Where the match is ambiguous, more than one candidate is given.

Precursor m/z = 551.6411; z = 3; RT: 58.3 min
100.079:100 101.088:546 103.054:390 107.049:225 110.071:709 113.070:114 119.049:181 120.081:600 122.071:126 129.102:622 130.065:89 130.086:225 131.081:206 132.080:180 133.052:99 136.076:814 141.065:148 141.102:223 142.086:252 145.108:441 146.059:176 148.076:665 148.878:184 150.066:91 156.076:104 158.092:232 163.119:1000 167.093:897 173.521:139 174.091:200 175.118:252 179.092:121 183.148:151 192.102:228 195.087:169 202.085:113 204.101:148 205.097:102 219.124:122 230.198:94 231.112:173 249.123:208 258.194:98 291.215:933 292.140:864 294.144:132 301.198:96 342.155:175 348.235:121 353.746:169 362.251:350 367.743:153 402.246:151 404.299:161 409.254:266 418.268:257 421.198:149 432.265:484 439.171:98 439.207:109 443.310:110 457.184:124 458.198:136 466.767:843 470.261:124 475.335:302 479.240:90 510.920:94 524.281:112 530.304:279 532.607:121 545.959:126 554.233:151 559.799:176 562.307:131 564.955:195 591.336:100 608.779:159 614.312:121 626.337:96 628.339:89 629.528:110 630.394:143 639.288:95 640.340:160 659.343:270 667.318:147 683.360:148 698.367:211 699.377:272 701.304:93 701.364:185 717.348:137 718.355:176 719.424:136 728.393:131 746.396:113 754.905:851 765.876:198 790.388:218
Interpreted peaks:
- y1, 175.118
- y3, 402.246
- y4, 530.304
- y5, 659.343
- y6, 790.388
- y9^2+, 698.367
- b1, 258.194
- b4^2+, 432.265
- b6^2+, 562.307
- b7^2+, 626.337
- b8^2+, 683.360
- y1-NH3, 158.092
- a1, 230.198
- precursor-NH3^3+, 545.959
- imm(F), 120.081
- cleaved tag, 145.108
Possible sequences:
#1 (itraq4)-IK(itraq4)FE(cam)MEQNLR (doubtful, 35%)

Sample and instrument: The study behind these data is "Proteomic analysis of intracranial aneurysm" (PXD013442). The sample derives from Homo sapiens. The sample: material: brain vessel tissue; groups in itraq mix: control and three intracranial aneurysm subgroups (pooled). Digested with trypsin. The measurements used LTQ Orbitrap as the mass spectrometer and HCD for fragmentation.